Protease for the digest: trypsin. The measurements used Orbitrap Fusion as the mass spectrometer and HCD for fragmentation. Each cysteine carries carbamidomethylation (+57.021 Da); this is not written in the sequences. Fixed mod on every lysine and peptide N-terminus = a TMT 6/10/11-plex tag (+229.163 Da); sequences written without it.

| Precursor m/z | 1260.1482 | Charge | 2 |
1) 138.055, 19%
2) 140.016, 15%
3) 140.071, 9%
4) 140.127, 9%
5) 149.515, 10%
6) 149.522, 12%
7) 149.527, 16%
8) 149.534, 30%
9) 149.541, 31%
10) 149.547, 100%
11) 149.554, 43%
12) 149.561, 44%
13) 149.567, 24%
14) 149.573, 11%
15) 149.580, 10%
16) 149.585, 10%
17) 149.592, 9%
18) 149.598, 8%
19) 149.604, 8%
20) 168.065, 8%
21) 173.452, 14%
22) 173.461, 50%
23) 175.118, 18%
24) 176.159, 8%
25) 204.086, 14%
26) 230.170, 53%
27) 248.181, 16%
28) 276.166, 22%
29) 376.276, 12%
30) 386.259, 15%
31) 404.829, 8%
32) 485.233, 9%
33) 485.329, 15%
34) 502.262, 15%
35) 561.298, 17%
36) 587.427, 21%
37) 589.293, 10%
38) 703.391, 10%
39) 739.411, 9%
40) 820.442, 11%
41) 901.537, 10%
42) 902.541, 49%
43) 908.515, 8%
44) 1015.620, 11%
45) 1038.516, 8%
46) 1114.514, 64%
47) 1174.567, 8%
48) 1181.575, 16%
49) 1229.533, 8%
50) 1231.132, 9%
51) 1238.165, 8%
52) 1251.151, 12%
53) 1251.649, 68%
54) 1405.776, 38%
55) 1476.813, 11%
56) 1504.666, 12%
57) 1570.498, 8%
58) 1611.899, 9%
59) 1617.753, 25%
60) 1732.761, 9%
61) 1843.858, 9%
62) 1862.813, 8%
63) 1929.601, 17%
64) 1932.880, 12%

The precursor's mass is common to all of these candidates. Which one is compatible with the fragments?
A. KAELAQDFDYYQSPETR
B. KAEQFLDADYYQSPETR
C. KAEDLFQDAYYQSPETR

C. b and y ion matches: 9 for A, 10 for B and 17 for C.

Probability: 99%
Interpreted peaks:
- y1+, 175.12
- cleaved tag, 230.17
- y2+, 276.17
- y4-NH3+, 485.23
- y4+, 502.26
- b1+, 587.43
- y5+, 589.29
- b8++, 703.39
- b10++, 820.44
- b4+, 902.54
- b5+, 1015.62
- y9+, 1114.51
- y10+, 1229.53
- prec-H2O++, 1251.15
- b8+, 1405.78
- b9+, 1476.81
- y12+, 1504.67
- y13+, 1617.75
- y14+, 1732.76
- y16+, 1932.88